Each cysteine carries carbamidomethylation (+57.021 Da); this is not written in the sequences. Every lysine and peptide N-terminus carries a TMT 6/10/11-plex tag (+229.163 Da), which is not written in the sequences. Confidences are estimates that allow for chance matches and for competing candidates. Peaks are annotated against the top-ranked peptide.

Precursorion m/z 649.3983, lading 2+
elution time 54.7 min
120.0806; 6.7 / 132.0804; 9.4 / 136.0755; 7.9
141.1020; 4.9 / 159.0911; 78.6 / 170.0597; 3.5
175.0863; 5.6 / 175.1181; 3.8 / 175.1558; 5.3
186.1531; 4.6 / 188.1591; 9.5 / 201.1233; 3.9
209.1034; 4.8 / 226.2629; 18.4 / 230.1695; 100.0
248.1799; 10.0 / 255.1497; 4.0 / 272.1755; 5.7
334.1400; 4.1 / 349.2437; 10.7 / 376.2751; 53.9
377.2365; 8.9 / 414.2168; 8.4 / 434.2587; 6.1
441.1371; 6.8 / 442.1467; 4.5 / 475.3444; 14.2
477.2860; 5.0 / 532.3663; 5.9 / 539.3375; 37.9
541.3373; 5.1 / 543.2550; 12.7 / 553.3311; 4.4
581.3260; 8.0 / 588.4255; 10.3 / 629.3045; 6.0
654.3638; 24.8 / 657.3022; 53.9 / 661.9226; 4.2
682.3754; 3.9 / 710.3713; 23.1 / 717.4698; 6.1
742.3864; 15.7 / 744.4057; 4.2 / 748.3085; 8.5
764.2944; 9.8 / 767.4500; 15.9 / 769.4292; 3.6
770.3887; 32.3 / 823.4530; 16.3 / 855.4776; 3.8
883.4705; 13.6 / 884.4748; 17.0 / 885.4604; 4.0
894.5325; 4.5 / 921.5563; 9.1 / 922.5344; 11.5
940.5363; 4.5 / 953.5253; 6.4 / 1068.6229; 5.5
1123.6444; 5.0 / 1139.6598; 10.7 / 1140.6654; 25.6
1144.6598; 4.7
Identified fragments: 120.0806 = imm(F), 230.1695 = tag ion, 334.1400 = GFE internal, 349.2437 = a1+, 376.2751 = y1+, 377.2365 = b1+, 434.2587 = b2+, 475.3444 = y2+, 553.3311 = a3+, 581.3260 = b3+, 588.4255 = y3+, 682.3754 = a4+, 710.3713 = b4+, 717.4698 = y4+, 823.4530 = b5+, 921.5563 = y6+
Possible peptides:
#1 FGFELVK (almost certain)
Modifications: only the fixed ones; Elemental formula: C58[13C]8H102N10[15N]2O14; Monoisotopic mass: 1296.7848 Da; Intensity explained: 34%; Precursor neutral mass: 1296.782 Da; Order not fixed by the main ion series: none

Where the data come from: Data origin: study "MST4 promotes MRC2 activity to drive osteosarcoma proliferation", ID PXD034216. The sample is from Homo sapiens. Sample conditions: strain: SaOS-2; material: osteosarcoma cells; tmt mix: MST4 overexpression and empty vector control, three replicates each. The digest was prepared with trypsin. The measurements used Orbitrap Fusion as the mass spectrometer and HCD for fragmentation.